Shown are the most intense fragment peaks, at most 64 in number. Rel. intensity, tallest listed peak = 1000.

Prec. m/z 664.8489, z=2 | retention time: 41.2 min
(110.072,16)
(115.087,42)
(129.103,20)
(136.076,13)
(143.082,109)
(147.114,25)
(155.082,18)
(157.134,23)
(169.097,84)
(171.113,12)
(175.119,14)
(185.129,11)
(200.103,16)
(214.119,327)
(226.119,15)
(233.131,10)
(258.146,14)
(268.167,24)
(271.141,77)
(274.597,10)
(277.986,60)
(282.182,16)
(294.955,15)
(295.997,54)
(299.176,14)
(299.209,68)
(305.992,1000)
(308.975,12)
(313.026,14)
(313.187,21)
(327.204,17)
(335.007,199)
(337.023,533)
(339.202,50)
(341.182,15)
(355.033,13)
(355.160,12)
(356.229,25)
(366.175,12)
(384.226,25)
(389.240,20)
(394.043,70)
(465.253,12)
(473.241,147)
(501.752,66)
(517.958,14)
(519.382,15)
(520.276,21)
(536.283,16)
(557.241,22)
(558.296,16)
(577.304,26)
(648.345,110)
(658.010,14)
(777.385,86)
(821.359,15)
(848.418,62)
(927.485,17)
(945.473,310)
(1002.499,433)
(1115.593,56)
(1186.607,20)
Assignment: AAALGPAEAGMLEK (0.99)
Molecular formula: C57H97N15O19S; Intensity explained: 49%; Protein: 5'-AMP-activated protein kinase subunit gamma-2 (PRKAG2, Q9UGJ0); Position in protein: 232-245; Taxon: Homo sapiens; Neutral mass: 1327.683 Da; Order not fixed by the main ion series: L12-E13
Ion assignments: a2+ 115.087 | y1-H2O+ 129.103 | b2+ 143.082 | y1+ 147.114 | int. GP 155.082 | int. AL-CO 157.134 | int. PA 169.097 | int. LG 171.113 | int. AL 185.129 | b3+ 214.119 | int. GPA 226.119 | y2-H2O+ 258.146 | int. LGP 268.167 | a4+ 299.209 | int. AALG 313.187 | b4+ 327.204 | int. ALGP 339.202 | int. GPAE 355.160 | a5+ 356.229 | b5+ 384.226 | y3+ 389.240 | y9++ 473.241 | y10++ 501.752 | y4+ 520.276 | int. PAEAGM 557.241 | y11++ 558.296 | y5+ 577.304 | y6+ 648.345 | y7+ 777.385 | y8+ 848.418 | y9+ 945.473 | y10+ 1002.499 | y12+ 1186.607

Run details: The sample is from Homo sapiens. Fragmentation | HCD.